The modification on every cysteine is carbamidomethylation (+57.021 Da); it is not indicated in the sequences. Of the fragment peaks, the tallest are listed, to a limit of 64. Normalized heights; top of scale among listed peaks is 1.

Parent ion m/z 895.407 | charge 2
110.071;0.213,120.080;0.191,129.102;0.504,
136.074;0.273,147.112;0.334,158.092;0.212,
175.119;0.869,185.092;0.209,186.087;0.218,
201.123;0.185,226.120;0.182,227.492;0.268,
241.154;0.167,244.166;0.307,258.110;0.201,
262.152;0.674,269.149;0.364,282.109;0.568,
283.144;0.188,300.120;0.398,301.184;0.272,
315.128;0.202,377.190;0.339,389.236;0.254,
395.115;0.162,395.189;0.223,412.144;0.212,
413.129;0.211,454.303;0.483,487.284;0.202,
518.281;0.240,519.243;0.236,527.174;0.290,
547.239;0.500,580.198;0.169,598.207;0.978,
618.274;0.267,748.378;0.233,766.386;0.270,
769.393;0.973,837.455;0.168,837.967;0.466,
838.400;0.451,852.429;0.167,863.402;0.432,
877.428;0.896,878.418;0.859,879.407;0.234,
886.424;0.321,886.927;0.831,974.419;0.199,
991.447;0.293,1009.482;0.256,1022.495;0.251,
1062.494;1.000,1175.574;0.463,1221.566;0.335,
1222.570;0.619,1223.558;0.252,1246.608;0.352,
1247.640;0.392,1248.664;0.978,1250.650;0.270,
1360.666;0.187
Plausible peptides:
- QGEDNALAQDTEELEK - 0.99
Mods: none; Chemical formula: C72H116N20O33; Monoisotopic mass: 1788.8014 Da; Intensity explained: 28%; Bonds covered: 12 of 15; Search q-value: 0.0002; Species: Bos taurus; Observed mass: 1788.799 Da
Matched peaks: {"1062.494": "y9", "598.207": "b6-17", "129.102": "y1-18", "1175.574": "y10", "863.402": "y7", "1246.608": "y11", "147.112": "y1", "991.447": "y8", "527.174": "b5-17", "389.236": "y3", "518.281": "y4", "748.378": "y6", "186.087": "b2", "158.092": "a2", "412.144": "b4-18", "413.129": "b4-17", "315.128": "b3", "974.419": "y8-17", "1360.666": "y12"}

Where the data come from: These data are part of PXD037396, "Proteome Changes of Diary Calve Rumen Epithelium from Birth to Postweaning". The material is from Bos taurus. The enzyme used for digestion was trypsin. Fragmentation by HCD; spectra measured on Q Exactive HF.